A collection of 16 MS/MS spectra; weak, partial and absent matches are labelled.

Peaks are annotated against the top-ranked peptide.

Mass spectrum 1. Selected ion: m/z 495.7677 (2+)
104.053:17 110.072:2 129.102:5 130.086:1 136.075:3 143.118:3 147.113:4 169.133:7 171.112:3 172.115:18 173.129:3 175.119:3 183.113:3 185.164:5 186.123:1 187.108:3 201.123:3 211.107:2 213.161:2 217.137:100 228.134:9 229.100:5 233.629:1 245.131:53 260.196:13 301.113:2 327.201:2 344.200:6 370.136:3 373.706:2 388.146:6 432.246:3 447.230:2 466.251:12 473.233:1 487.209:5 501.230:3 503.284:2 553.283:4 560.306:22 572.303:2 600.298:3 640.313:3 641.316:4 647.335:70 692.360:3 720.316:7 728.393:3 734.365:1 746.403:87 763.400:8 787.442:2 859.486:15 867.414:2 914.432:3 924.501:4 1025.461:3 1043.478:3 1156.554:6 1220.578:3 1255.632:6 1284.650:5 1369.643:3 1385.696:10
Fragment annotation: 104.053 -> immonium M | 129.102 -> y1-H2O | 130.086 -> y1-NH3 | 147.113 -> y1 | 185.164 -> internal-LV-CO | 187.108 -> internal-VS | 213.161 -> internal-LV | 217.137 -> a2 | 245.131 -> b2 | 260.196 -> y2 | 301.113 -> internal-GAGD | 344.200 -> b3 | 373.706 -> y8²⁺ | 432.246 -> y4 | 503.284 -> y5 | 560.306 -> y6 | 647.335 -> y7 | 728.393 -> y8-H2O | 746.403 -> y8 | 859.486 -> y9
Best match: MLVSGAGDIK
Chance of being right: 0.99
Mass error: -0.7 ppm | Share of listed intensity explained: 69% | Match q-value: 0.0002

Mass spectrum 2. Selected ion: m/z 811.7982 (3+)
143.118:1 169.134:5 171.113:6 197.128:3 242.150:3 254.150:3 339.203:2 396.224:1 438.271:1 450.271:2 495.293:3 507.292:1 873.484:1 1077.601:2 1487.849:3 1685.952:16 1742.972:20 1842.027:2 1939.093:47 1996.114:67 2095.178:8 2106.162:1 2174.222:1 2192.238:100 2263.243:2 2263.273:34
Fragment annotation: 143.118 -> a2 | 169.134 -> internal-PV-CO | 171.113 -> b2 | 197.128 -> internal-PV | 242.150 -> b3 | 254.150 -> internal-PVG | 339.203 -> b4 | 438.271 -> b5 | 450.271 -> internal-PVGPV | 495.293 -> b6 | 507.292 -> internal-PVGPVG | 1077.601 -> y10 | 1487.849 -> y14 | 1685.952 -> y16 | 1742.972 -> y17 | 1842.027 -> y18 | 1939.093 -> y19 | 1996.114 -> y20 | 2095.178 -> y21 | 2174.222 -> y22-H2O | 2192.238 -> y22 | 2263.273 -> y23
Best match: VAAPVGPVGPTPTVLPMGAPVPRPR
Chance of being right: 0.90
Mass error: +0.1 ppm | Share of listed intensity explained: 98% | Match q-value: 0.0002 | Protein: Splicing factor 3B subunit 2 (SF3B2, Q13435) | Protein positions: 223-247 | Taxon: Homo sapiens

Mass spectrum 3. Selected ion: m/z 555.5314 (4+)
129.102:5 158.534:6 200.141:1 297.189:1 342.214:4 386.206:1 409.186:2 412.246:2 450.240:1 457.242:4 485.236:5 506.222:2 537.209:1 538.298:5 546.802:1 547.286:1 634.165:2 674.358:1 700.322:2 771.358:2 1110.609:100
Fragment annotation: 129.102 -> y1-H2O | 412.246 -> y8²⁺ | 485.236 -> b9²⁺ | 546.802 -> y11²⁺ | 674.358 -> y14²⁺ | 700.322 -> b6 | 771.358 -> b7
Best match: RGLDEEATPGTPGDPARPPASK
Chance of being right: 0.90
Mass error: -0.6 ppm | Share of listed intensity explained: 12% | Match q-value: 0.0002 | Protein: Cytoplasmic tRNA 2-thiolation protein 1 (CTU1, Q7Z7A3) | Protein positions: 322-343 | Taxon: Homo sapiens

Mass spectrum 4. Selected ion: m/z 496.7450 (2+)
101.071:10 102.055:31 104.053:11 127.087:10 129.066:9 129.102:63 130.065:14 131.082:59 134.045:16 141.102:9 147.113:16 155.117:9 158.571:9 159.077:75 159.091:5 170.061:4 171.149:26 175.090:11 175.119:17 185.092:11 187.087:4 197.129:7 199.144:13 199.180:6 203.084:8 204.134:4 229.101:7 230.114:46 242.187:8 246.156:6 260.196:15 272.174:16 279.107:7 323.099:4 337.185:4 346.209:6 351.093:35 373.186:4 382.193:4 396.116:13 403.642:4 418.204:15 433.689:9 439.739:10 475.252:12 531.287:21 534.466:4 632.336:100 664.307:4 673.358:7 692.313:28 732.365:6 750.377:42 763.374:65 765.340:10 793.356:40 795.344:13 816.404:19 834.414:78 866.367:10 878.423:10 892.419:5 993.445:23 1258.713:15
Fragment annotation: 102.055 -> immonium E | 104.053 -> immonium M | 131.082 -> a2 | 159.077 -> b2 | 175.090 -> internal-AM-CO | 175.119 -> y1 | 203.084 -> internal-AM | 230.114 -> b3 | 373.186 -> y6-H2O²⁺ | 382.193 -> y6²⁺ | 418.204 -> y3 | 531.287 -> y4 | 632.336 -> y5 | 763.374 -> y6 | 816.404 -> y7-H2O | 834.414 -> y7
Best match: SAAMTLNER
Chance of being right: 0.99
Mass error: -0.2 ppm | Share of listed intensity explained: 48% | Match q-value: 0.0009 | Protein: Bcl-2-associated transcription factor 1 (BCLAF1, Q9NYF8) | Protein positions: 623-631 | Taxon: Homo sapiens

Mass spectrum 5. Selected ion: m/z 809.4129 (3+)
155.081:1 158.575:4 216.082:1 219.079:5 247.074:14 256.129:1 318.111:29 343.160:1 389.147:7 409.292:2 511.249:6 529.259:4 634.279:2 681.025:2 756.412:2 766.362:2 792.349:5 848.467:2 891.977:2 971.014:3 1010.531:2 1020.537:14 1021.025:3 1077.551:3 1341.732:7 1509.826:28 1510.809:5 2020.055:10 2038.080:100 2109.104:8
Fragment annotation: 155.081 -> internal-PG | 219.079 -> a2 | 247.074 -> b2 | 256.129 -> internal-PGT | 318.111 -> b3 | 343.160 -> internal-PGTS | 389.147 -> b4 | 529.259 -> internal-PGTSSV | 848.467 -> y17²⁺ | 891.977 -> y18²⁺ | 971.014 -> y20²⁺ | 1010.531 -> y21-H2O²⁺ | 1341.732 -> y13 | 1509.826 -> y15 | 2020.055 -> y21-H2O | 2038.080 -> y21 | 2109.104 -> y22
Best match: DMAAPGTSSVPAPTAGNAEKLEIAK
Chance of being right: 0.90
Mass error: +0.4 ppm | Share of listed intensity explained: 82% | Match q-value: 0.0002 | Protein: Probable ATP-dependent RNA helicase DDX46 (DDX46, Q7L014) | Protein positions: 829-853 | Taxon: Homo sapiens

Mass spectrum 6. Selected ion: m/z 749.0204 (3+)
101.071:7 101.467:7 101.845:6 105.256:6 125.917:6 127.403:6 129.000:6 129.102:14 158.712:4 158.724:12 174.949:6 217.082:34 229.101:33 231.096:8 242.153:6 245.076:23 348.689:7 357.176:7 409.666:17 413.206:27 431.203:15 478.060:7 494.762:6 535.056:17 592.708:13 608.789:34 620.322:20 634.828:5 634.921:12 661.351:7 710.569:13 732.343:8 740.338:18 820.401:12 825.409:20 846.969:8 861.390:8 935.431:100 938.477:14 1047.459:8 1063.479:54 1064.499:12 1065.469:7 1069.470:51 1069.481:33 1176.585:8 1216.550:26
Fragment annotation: 101.071 -> immonium Q | 129.102 -> y1-H2O | 217.082 -> a2 | 245.076 -> b2 | 357.176 -> internal-LQD | 620.322 -> y6 | 732.343 -> y7-NH3 | 740.338 -> b15-NH3²⁺ | 820.401 -> y8 | 935.431 -> y9 | 1063.479 -> y10 | 1069.481 -> b11 | 1176.585 -> y11
Best match: DEPAKAGEAAELQDAEVESSAK
Chance of being right: 0.90
Mass error: +0.0 ppm | Share of listed intensity explained: 43% | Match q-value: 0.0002 | Protein: Opioid growth factor receptor (OGFR, Q9NZT2) | Protein positions: 652-673 | Taxon: Homo sapiens

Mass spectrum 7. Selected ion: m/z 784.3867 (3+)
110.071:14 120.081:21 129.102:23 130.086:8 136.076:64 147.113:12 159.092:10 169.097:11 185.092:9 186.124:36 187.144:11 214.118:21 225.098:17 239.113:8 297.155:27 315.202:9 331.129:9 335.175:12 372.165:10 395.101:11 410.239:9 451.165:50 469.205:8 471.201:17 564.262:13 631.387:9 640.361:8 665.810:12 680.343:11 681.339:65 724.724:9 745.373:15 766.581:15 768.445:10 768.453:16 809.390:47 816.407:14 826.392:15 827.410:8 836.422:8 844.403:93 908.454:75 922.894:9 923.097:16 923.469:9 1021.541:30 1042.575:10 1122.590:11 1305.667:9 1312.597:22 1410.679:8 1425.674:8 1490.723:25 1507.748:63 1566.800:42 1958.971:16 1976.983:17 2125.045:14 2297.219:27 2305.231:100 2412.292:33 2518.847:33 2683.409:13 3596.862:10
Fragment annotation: 110.071 -> immonium H | 129.102 -> y1-H2O | 130.086 -> y1-NH3 | 136.076 -> immonium Y | 147.113 -> y1 | 185.092 -> internal-PS | 239.113 -> b2 | 335.175 -> y3 | 471.201 -> b4 | 665.810 -> b12²⁺ | 680.343 -> y6 | 681.339 -> b6 | 745.373 -> y14-H2O²⁺ | 809.390 -> y7 | 816.407 -> a7 | 826.392 -> b7-H2O | 844.403 -> b7 | 908.454 -> y8 | 1021.541 -> y9 | 1122.590 -> y10 | 1305.667 -> y12-H2O | 1312.597 -> b12-H2O | 1425.674 -> b13-H2O | 1490.723 -> y14-NH3 | 1507.748 -> y14
Best match: HTMTPIYPSSNTLVEMTLGMK
Chance of being right: 0.99
Mass error: +0.5 ppm | Share of listed intensity explained: 49% | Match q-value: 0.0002 | Protein: Serine/threonine-protein kinase TBK1 (TBK1, Q9UHD2) | Protein positions: 671-691 | Taxon: Homo sapiens

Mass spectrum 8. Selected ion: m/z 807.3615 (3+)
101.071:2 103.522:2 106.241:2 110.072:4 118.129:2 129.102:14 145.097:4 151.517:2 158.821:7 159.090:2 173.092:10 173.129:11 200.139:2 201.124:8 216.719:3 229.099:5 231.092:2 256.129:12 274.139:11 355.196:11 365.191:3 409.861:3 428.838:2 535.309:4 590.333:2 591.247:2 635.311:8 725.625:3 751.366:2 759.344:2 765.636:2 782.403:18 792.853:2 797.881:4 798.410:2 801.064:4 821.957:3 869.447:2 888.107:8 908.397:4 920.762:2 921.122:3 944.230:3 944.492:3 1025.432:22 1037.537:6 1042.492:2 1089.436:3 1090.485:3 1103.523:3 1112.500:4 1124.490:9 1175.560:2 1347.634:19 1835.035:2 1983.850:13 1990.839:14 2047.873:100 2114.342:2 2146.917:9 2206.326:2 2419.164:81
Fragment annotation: 110.072 -> immonium H | 145.097 -> a2 | 173.092 -> b2 | 256.129 -> b3-H2O | 274.139 -> b3 | 355.196 -> b4-H2O | 792.853 -> y14²⁺ | 908.397 -> y8-H2O | 1124.490 -> y21²⁺ | 1983.850 -> y19-CH4SO | 1990.839 -> y18 | 2047.873 -> y19 | 2146.917 -> y20
Best match: TATVGGAM[+15.9949]MGSTHIYDMSTVMSR
Chance of being right: 0.30
Competing matches: TATVGGAMM[+15.9949]GSTHIYDMSTVMSR (0.25); something unlisted (0.45)
Positional isomers that this scan does not fully resolve.

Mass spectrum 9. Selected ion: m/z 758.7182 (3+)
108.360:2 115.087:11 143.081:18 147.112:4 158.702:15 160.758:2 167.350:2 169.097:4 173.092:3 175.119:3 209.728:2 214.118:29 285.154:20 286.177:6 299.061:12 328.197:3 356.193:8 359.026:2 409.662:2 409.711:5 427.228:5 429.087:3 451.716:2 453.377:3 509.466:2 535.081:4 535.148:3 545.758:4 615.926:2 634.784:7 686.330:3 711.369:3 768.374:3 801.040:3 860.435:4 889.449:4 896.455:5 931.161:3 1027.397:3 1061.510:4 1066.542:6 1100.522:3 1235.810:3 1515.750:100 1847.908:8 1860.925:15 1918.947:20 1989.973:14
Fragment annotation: 175.119 -> y1 | 328.197 -> a3 | 356.193 -> b3 | 427.228 -> b4 | 1847.908 -> y17 | 1918.947 -> y18
Best match: QQVAAVDQSEC[+57.0215]LSLSGLLEAR
Chance of being right: 0.60
Competing matches: something unlisted (0.40)

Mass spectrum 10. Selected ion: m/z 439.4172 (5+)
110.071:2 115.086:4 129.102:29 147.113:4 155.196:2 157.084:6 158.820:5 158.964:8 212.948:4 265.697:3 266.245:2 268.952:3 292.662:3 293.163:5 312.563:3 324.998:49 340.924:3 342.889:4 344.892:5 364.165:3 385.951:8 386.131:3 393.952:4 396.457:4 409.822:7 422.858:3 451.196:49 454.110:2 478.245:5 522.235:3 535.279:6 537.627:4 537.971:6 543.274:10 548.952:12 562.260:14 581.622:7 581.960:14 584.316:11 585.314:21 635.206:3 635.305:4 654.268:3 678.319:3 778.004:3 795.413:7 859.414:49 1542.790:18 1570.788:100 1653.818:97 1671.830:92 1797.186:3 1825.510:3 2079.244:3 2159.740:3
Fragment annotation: 110.071 -> immonium H | 129.102 -> y1-H2O | 147.113 -> y1 | 364.165 -> y3 | 451.196 -> y4 | 522.235 -> y5 | 581.622 -> b16³⁺ | 581.960 -> b16³⁺ M+1 | 1542.790 -> a14 | 1570.788 -> b14 | 1653.818 -> b15-H2O | 1671.830 -> b15
Best match: GREPAGERHPRPTETASGC[+57.0215]K
Chance of being right: 0.90
Mass error: -0.4 ppm | Share of listed intensity explained: 57% | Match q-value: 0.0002 | Protein: Isoform 5 of Transforming acidic coiled-coil-containing protein 1 (TACC1, O75410-5) | Protein positions: 11-30 | Taxon: Homo sapiens

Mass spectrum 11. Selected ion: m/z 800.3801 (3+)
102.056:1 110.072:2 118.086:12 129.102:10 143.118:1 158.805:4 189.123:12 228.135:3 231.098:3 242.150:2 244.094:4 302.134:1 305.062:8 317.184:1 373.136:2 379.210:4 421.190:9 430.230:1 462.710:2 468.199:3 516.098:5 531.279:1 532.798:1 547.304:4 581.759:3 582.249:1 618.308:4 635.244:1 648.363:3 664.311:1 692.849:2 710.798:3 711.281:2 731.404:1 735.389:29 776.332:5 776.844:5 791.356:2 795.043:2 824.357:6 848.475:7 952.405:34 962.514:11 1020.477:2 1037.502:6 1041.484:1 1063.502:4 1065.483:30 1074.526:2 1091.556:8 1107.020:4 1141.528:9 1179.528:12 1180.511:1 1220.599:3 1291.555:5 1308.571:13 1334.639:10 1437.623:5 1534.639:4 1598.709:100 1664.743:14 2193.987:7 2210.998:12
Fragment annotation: 102.056 -> immonium E | 110.072 -> immonium H | 118.086 -> y1 | 189.123 -> y2 | 228.135 -> internal-LN | 231.098 -> internal-TE | 242.150 -> b2 | 244.094 -> internal-NE | 302.134 -> internal-TEA | 317.184 -> internal-STK | 373.136 -> internal-NEE | 379.210 -> b3 | 430.230 -> internal-KTEA | 468.199 -> b8-NH3²⁺ | 547.304 -> y5 | 581.759 -> b10-NH3²⁺ | 648.363 -> y6 | 664.311 -> b6 | 710.798 -> b12-NH3²⁺ | 735.389 -> y7 | 776.332 -> b13²⁺ | 824.357 -> b7 | 848.475 -> y8 | 952.405 -> b8 | 962.514 -> y9 | 1041.484 -> b18²⁺ | 1065.483 -> b9 | 1074.526 -> y10-NH3 | 1091.556 -> y10 | 1141.528 -> b20²⁺ | 1179.528 -> b10 | 1220.599 -> y11 | 1291.555 -> b11-NH3 | 1308.571 -> b11 | 1334.639 -> y12 | 1437.623 -> b12 | 1534.639 -> b13-NH3 | 1664.743 -> b14 | 2193.987 -> b19-NH3 | 2210.998 -> b19
Best match: IQHNGNC[+57.0215]QLNEENLSTKTEAV
Chance of being right: 0.99
Mass error: +0.1 ppm | Share of listed intensity explained: 62% | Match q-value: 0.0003 | Protein: Splicing regulatory glutamine/lysine-rich protein 1 (SREK1, Q8WXA9) | Protein positions: 488-508 | Taxon: Homo sapiens

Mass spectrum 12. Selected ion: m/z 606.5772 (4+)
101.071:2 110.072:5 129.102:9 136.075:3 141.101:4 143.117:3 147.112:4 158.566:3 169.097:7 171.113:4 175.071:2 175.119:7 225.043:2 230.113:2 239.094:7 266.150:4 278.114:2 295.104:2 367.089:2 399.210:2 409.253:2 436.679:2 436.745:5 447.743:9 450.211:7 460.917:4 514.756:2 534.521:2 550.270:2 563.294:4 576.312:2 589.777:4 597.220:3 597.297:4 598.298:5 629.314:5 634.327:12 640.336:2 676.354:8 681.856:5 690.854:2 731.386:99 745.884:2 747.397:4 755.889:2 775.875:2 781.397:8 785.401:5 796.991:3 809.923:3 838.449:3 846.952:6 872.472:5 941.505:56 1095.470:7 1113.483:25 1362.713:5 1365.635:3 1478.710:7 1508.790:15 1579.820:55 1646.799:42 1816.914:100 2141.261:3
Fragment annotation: 101.071 -> immonium Q | 110.072 -> immonium H | 136.075 -> immonium Y | 175.119 -> y1 | 450.211 -> y4 | 460.917 -> b12³⁺ | 563.294 -> y5 | 576.312 -> b10²⁺ | 634.327 -> y6 | 640.336 -> b11²⁺ | 681.856 -> b12-H2O²⁺ | 690.854 -> b12²⁺ | 731.386 -> y7 | 745.884 -> b13-H2O²⁺ | 781.397 -> b14-H2O²⁺ | 838.449 -> b15-NH3²⁺ | 846.952 -> b15²⁺ | 1362.713 -> b12-H2O | 1508.790 -> b13 | 1579.820 -> b14
Best match: KHGYEKPTPIQTQAIPAIMSGR
Chance of being right: 0.90
Mass error: +0.2 ppm | Share of listed intensity explained: 39% | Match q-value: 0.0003 | Protein: Probable ATP-dependent RNA helicase DDX46 (DDX46, Q7L014) | Protein positions: 389-410 | Taxon: Homo sapiens

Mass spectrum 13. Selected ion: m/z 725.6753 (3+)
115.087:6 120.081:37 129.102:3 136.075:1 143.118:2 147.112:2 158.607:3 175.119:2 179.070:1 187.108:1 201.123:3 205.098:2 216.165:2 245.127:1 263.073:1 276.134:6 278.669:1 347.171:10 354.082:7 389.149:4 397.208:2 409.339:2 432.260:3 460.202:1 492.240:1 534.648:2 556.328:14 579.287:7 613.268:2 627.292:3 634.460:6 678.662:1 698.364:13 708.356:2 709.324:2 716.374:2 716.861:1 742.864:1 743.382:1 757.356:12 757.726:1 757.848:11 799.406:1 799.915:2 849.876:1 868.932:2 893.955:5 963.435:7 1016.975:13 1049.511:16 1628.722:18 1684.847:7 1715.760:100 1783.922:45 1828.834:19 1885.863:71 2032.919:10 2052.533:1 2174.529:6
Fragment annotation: 115.087 -> a2 | 120.081 -> immonium F | 136.075 -> immonium Y | 175.119 -> y1 | 201.123 -> internal-IS | 205.098 -> internal-FG | 276.134 -> internal-AFG | 278.669 -> y4²⁺ | 347.171 -> b4 | 556.328 -> y4 | 757.356 -> y13²⁺ | 849.876 -> y15-NH3²⁺ | 1016.975 -> y18²⁺ | 1049.511 -> y9 | 1628.722 -> y14 | 1715.760 -> y15 | 1828.834 -> y16 | 1885.863 -> y17 | 2032.919 -> y18
Best match: AAFGISDSYVDGSSFDPQRR
Chance of being right: 0.90
Mass error: +0.6 ppm | Share of listed intensity explained: 67% | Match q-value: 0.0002 | Protein: Serine/arginine repetitive matrix protein 2 (SRRM2, Q9UQ35) | Protein positions: 137-156 | Taxon: Homo sapiens

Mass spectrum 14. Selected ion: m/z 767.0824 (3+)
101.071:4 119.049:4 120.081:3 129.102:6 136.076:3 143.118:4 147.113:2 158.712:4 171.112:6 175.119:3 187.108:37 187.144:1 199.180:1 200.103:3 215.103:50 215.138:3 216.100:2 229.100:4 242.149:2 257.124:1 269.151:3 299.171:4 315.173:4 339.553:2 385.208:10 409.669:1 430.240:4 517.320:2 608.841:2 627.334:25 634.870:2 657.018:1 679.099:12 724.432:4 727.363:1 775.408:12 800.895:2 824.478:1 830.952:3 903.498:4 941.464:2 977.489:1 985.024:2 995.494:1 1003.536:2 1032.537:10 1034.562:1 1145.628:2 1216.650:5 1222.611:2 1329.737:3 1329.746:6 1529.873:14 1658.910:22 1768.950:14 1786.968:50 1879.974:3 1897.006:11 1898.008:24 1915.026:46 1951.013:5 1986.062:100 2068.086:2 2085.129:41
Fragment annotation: 101.071 -> immonium Q | 120.081 -> immonium F | 143.118 -> internal-VA-CO | 171.112 -> internal-VA | 175.119 -> y1 | 187.108 -> a2 | 200.103 -> internal-AQ | 215.103 -> b2 | 257.124 -> internal-QQ | 299.171 -> internal-VAQ | 385.208 -> b4 | 430.240 -> y4 | 608.841 -> y11²⁺ | 775.408 -> y7 | 903.498 -> y8 | 985.024 -> y18-NH3²⁺ | 1032.537 -> y9 | 1034.562 -> y19-NH3²⁺ | 1145.628 -> y10 | 1329.746 -> y12 | 1529.873 -> y14 | 1658.910 -> y15 | 1768.950 -> b16 | 1786.968 -> y16 | 1897.006 -> y17-H2O | 1898.008 -> y17-NH3 | 1915.026 -> y17 | 1986.062 -> y18 | 2085.129 -> y19
Best match: DVVAQQESILALEKFPTPASR
Chance of being right: 0.99
Mass error: +1.5 ppm | Share of listed intensity explained: 80% | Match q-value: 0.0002 | Protein: Transcription initiation factor TFIID subunit 2 (TAF2, Q6P1X5) | Protein positions: 658-678 | Taxon: Homo sapiens

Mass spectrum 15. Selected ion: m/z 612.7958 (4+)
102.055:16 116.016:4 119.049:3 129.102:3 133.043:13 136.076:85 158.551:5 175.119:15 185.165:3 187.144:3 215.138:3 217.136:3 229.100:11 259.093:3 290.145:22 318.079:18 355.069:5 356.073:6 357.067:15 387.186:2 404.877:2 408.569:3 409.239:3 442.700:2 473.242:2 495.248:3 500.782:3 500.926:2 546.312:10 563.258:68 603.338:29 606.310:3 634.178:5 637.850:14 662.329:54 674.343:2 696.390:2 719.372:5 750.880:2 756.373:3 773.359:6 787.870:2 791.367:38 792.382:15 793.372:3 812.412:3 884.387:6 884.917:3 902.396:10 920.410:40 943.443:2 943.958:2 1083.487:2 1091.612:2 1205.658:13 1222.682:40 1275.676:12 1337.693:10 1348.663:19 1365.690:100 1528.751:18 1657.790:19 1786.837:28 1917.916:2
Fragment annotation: 102.055 -> immonium E | 133.043 -> immonium C(cam) | 175.119 -> y1 | 387.186 -> y6-H2O²⁺ | 563.258 -> y4 | 662.329 -> y5 | 756.373 -> b15-NH3²⁺ | 773.359 -> y6-H2O | 791.367 -> y6 | 884.917 -> b17-H2O²⁺ | 902.396 -> y7-H2O | 920.410 -> y7 | 1528.751 -> b15 | 1657.790 -> b16 | 1786.837 -> b17
Best match: SSADLDLRTNGVPTTEEVDC[+57.0215]IR
Chance of being right: 0.60
Competing matches: something unlisted (0.40)

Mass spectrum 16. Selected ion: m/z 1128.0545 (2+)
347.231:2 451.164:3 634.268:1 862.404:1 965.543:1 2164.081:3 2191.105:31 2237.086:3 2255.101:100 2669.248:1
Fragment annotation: 347.231 -> y3 | 2255.101 -> precursor
Best match: M[+15.9949]SQEEVNVFRLEMEGITVK
Chance of being right: 0.30
Competing matches: MSQEEVNVFRLEM[+15.9949]EGITVK (0.25); something unlisted (0.45)
Positional isomers that this scan does not fully resolve.

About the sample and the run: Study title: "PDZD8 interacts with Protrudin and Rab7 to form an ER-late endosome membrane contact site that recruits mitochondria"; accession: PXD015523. The origin of the sample is Homo sapiens. The study identifies interaction partners of the ER protein PDZD8 and of Protrudin (ZFYVE27) to characterise an ER–late endosome membrane contact site. Endogenous proteins were immunoprecipitated from crosslinked HCT116 cells with anti-PDZD8 or anti-Protrudin antibodies, or without antibody as control, in three biological replicates each, and analysed by label-free mass spectrometry. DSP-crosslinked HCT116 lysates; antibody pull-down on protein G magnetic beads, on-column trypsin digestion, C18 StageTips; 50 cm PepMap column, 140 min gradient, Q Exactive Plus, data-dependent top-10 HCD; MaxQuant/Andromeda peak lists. Protease: trypsin. Instrument: Q Exactive Plus. These are deconvoluted peaks, so an ion of higher charge, the precursor included, can appear at its 1+ m/z.